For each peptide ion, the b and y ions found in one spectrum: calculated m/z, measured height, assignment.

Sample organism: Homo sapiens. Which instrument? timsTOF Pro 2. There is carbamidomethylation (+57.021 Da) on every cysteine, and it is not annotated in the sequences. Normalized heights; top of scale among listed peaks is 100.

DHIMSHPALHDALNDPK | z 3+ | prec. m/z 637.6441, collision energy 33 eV
244.166 69 y2
253.093 90 b2
359.193 16 y3
361.158 32 b6 2+
366.177 80 b3
409.684 32 b7 2+
445.203 36 b8 2+
455.225 34 y8 2+
473.235 23 y4
497.218 23 b4
501.745 60 b9 2+
511.767 32 y9 2+
547.285 29 y10 2+
570.274 38 b10 2+
584.250 50 b5
586.320 16 y5
595.812 40 y11 2+
627.788 46 b11 2+
657.357 34 y6
663.306 33 b12 2+
664.341 41 y12 2+
707.857 32 y13 2+
719.848 7 b13 2+
721.309 25 b6
772.384 30 y7
773.378 15 y14 2+
776.870 15 b14 2+
818.361 16 b7
829.920 42 y15 2+
834.383 100 b15 2+
889.398 7 b8
909.442 37 y8
1002.483 7 b9
1022.527 7 y9
1093.564 18 y10
1190.616 32 y11

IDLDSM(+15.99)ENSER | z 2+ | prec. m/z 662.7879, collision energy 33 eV
457.229 52 b4
505.237 27 y4
634.279 50 y5
691.297 23 b6
983.373 100 y8

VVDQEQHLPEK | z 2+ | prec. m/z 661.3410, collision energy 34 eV
276.155 71 y2
373.208 100 y3
442.230 91 b4
486.292 75 y4
571.272 66 b5
623.351 52 y5
699.331 40 b6
751.410 18 y6
836.390 71 b7
880.452 63 y7
949.474 77 b8
1008.511 72 y8
1123.538 69 y9

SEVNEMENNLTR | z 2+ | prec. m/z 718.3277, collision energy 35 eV
217.082 100 b2
276.167 71 y2
316.150 85 b3
389.251 72 y3
430.193 65 b4
503.294 92 y4
559.236 77 b5
617.337 35 y5
690.276 57 b6
746.379 49 y6
819.319 40 b7
877.420 38 y7
1006.462 32 y8
1047.405 58 b9
1120.505 37 y9
1219.574 32 y10